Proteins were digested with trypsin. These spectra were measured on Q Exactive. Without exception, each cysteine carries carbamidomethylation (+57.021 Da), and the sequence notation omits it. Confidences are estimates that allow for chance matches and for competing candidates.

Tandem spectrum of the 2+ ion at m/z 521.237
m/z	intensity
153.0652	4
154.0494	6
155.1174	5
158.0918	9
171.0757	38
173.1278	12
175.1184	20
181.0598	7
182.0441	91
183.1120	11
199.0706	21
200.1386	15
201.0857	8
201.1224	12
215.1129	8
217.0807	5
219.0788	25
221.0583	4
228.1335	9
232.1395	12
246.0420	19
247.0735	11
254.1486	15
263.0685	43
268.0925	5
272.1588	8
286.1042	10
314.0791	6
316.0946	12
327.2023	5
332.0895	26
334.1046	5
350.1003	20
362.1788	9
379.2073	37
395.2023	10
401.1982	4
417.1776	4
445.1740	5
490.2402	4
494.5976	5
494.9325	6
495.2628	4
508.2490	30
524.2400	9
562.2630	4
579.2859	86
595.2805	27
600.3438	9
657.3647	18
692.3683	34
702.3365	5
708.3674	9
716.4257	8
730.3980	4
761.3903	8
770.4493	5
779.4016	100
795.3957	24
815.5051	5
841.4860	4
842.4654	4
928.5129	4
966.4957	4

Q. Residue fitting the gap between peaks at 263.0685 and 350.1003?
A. The interval measures 87.0318 and matches serine (S), residue mass 87.0320.

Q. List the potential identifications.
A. DM[+15.9949]SLAEFGR [near certain, 99%]

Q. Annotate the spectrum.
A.
- y1, 175.1184
- y2, 232.1395
- y3, 379.2073
- y4, 508.2490
- y5, 579.2859
- y6, 692.3683
- y7, 779.4016
- b2, 263.0685
- b3, 350.1003
- y1-NH3, 158.0918
- y2-NH3, 215.1129
- y3-NH3, 362.1788
- y4-H2O, 490.2402
- y5-NH3, 562.2630
- y7-H2O, 761.3903
- b2-CH4SO, 199.0706
- b3-CH4SO, 286.1042
- b3-H2O, 332.0895
- b4-H2O, 445.1740
- internal SL-CO, 173.1278
- internal SL-H2O, 183.1120
- internal AE, 201.0857
- internal SL, 201.1224
- internal SLA-H2O, 254.1486
- internal SLA, 272.1588
- internal SLAE, 401.1982